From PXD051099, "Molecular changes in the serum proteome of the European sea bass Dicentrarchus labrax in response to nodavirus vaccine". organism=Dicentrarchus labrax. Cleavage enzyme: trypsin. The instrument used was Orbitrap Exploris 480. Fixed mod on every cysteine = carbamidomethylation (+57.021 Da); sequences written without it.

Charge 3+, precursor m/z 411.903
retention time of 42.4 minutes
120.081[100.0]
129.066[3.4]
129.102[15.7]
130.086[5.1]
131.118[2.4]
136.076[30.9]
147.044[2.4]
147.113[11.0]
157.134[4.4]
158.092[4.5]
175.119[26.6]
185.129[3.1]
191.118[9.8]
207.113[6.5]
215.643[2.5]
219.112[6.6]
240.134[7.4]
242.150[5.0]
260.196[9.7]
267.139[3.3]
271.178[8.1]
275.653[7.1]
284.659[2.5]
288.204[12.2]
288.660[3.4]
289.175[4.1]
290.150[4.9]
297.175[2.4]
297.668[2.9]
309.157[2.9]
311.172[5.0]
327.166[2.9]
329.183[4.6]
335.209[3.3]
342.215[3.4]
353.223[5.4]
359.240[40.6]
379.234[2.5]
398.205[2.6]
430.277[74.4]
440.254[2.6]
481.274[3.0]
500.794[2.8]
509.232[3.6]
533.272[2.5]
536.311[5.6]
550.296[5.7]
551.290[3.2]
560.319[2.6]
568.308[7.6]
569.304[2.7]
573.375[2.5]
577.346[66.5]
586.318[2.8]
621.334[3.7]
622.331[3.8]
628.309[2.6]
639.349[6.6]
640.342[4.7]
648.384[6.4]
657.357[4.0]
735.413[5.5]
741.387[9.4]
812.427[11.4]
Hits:
1) EKIQSAFAALR - 99%
Modifications: none
Molecular formula: C55H92N16O16
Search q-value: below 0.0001
Measured neutral mass: 1232.687 Da
Order not shown by the fragments: E1-Q4
Fragment annotation:
imm. F: 120.08
internal AL-CO: 157.13
y1-NH3: 158.09
y1: 175.12
internal AL: 185.13
internal AF-CO: 191.12
y4^2+: 215.64
internal AF: 219.11
b2-H2O: 240.13
internal IQ: 242.15
y2-NH3: 271.18
b5-H2O^2+: 284.66
y2: 288.20
y5^2+: 289.18
internal AFA: 290.15
b6^2+: 329.18
y3-NH3: 342.22
b3-H2O: 353.22
y3: 359.24
y4: 430.28
b4-H2O: 481.27
y5-NH3: 560.32
b5-H2O: 568.31
y5: 577.35
b5: 586.32
b6-H2O: 639.35
y6: 648.38
b6: 657.36
y7: 735.41